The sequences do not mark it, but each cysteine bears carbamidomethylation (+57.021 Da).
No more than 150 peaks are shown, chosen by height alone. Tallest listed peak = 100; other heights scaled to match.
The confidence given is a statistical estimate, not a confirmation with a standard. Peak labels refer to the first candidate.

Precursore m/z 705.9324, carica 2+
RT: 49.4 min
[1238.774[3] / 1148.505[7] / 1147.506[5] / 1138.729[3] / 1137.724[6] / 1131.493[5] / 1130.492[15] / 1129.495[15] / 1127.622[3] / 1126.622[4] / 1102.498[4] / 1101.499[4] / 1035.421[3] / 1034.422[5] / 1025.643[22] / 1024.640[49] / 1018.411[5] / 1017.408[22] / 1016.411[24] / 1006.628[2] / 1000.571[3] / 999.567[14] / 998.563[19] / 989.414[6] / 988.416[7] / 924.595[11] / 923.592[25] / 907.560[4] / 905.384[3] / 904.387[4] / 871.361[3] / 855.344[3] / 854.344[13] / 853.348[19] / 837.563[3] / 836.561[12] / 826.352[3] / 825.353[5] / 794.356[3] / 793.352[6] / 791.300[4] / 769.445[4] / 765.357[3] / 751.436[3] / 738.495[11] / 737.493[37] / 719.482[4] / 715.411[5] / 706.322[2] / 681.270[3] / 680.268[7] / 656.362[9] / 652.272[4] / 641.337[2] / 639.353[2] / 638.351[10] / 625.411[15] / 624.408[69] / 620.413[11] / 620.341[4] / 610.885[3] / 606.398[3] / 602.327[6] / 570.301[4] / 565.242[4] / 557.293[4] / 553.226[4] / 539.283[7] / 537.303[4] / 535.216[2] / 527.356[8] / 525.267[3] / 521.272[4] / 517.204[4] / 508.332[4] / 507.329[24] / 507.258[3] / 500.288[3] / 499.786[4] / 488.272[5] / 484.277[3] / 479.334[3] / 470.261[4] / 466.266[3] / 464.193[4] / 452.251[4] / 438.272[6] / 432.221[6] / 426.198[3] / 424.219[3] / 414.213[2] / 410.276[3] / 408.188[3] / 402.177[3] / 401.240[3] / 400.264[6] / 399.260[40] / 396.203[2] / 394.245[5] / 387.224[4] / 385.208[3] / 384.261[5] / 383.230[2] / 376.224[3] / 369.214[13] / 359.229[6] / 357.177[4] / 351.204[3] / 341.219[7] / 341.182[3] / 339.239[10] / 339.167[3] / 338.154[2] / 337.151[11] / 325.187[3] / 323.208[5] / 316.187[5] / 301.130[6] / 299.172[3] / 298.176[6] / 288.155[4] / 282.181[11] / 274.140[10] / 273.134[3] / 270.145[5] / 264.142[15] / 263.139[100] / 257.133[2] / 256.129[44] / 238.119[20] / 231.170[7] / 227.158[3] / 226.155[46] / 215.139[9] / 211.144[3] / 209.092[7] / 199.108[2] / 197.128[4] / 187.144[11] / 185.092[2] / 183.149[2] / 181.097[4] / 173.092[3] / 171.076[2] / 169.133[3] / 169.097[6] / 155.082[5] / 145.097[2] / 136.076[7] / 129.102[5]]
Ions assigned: 231.170 -> y2; 399.260 -> y4; 527.356 -> y5; 624.408 -> y6; 737.493 -> y7; 836.561 -> y8; 923.592 -> y9; 1024.640 -> y10; 1137.724 -> y11; 1238.774 -> y12; 173.092 -> b2; 274.140 -> b3; 387.224 -> b4; 488.272 -> b5; 1006.628 -> y10-18; 610.885 -> y12-18^2; 155.082 -> b2-18; 256.129 -> b3-18; 369.214 -> b4-18; 470.261 -> b5-18; 557.293 -> b6-18; 656.362 -> b7-18; 769.445 -> b8-18; 145.097 -> a2; 359.229 -> a4; 270.145 -> int. TSV-18; 282.181 -> int. PAL; 288.155 -> int. TSV; 298.176 -> int. TTI-18; 316.187 -> int. TTI; 323.208 -> int. PKP; 339.239 -> int. LPK; 394.245 -> int. PKPA; 401.240 -> int. ITSV; 410.276 -> int. KPAL; 507.329 -> int. PKPAL; 257.133 -> b3-18 M+1; 400.264 -> y4 M+1; 508.332 -> int. PKPAL M+1; 625.411 -> y6 M+1; 738.495 -> y7 M+1; 837.563 -> y8 M+1; 924.595 -> y9 M+1; 1025.643 -> y10 M+1; 1138.729 -> y11 M+1
Assignment: ATTITSVLPKPALV
Conf.: 0.99
Explained intensity: 43%; Observed mass: 1409.850 Da

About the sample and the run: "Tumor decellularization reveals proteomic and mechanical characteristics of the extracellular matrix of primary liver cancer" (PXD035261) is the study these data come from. The sample is from Homo sapiens. The proteins were cleaved with trypsin. Acquired on Orbitrap Fusion Lumos with HCD.